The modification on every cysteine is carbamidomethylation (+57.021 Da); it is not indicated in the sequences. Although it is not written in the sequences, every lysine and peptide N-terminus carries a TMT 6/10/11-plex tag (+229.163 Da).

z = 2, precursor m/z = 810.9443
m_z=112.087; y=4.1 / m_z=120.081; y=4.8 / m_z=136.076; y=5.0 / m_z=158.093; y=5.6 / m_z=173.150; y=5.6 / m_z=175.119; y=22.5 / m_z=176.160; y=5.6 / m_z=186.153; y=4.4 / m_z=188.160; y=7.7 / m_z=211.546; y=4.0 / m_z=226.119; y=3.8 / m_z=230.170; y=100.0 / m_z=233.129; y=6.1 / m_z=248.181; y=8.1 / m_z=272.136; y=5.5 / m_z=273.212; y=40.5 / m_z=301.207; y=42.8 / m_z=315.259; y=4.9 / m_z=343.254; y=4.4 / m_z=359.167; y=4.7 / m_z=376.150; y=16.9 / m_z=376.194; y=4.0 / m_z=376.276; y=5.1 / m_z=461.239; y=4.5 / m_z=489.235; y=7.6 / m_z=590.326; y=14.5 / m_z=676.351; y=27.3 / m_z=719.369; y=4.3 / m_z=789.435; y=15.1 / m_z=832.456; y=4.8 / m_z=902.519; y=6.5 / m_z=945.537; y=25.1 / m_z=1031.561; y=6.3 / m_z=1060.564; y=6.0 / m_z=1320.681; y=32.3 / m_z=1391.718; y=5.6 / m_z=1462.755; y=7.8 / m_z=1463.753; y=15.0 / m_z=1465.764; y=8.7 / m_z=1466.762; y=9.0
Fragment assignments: 175.12 -> y1; 376.19 -> y3; 590.33 -> y5; 719.37 -> y6; 832.46 -> y7; 945.54 -> y8; 1060.56 -> y9; 1320.68 -> y11; 301.21 -> b1; 676.35 -> b4; 789.44 -> b5; 902.52 -> b6; 1031.56 -> b7; 158.09 -> y1-NH3; 272.14 -> y2-NH3; 359.17 -> y3-NH3; 273.21 -> a1; 376.15 -> internal PYD; 489.24 -> internal PYDL; 112.09 -> immonium R-NH3; 136.08 -> immonium Y; 230.17 -> cleaved tag
Potential peptides:
1. APYDLLETISNR	almost certain
Molecular formula: C69[13C]4H118N17[15N]O23 | Calculated monoisotopic mass: 1619.8722 Da | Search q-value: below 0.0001 | Measured neutral mass: 1619.874 Da | Stretches of unproven order: P2-Y3, T8-I9, S10-N11

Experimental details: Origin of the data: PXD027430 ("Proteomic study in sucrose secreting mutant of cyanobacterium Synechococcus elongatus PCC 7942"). The sample derives from Synechococcus elongatus PCC 7942 = FACHB-805. The protease used was trypsin. Measurements were performed with Q Exactive HF as the instrument.